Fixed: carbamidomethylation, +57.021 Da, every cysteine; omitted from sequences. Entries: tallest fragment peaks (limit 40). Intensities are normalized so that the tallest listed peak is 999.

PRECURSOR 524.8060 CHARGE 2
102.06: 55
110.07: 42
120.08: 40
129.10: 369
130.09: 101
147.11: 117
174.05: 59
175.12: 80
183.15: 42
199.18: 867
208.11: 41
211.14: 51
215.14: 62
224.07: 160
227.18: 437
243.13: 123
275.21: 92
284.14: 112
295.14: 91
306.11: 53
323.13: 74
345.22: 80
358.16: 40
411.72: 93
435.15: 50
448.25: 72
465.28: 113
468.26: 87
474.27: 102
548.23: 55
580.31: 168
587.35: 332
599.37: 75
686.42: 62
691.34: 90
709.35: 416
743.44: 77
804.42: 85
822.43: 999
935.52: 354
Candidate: ILIEDW[Trp->Kynurenin]KK (prob. 0.90)
Modifications: oxidation to kynurenine on W6; Bonds covered: 7 of 7; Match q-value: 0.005; Stretches of unproven order: none
Peak identities: E immonium (102.06) | y1-H2O (129.10) | y1-NH3 (130.09) | y1 (147.11) | a2 (199.18) | internal IE-CO (215.14) | b2 (227.18) | internal IE (243.13) | y2 (275.21) | internal DW[Trp->Kynurenin] (306.11) | internal IED (358.16) | y6(2+) (411.72) | internal EDW[Trp->Kynurenin] (435.15) | y3-NH3 (448.25) | y3 (465.28) | y7(2+) (468.26) | internal IEDW[Trp->Kynurenin] (548.23) | y4 (580.31) | y5-H2O (691.34) | y5 (709.35) | y6-H2O (804.42) | y6 (822.43) | y7 (935.52)

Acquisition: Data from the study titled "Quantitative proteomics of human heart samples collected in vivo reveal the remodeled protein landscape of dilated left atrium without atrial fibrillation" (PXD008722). Organism: Homo sapiens. Experimental condition: material: right atrium biopsy; clinical group: mitral valve regurgitation; fraction: 9. Enzyme used for proteolysis: trypsin. Setup: Q Exactive, HCD.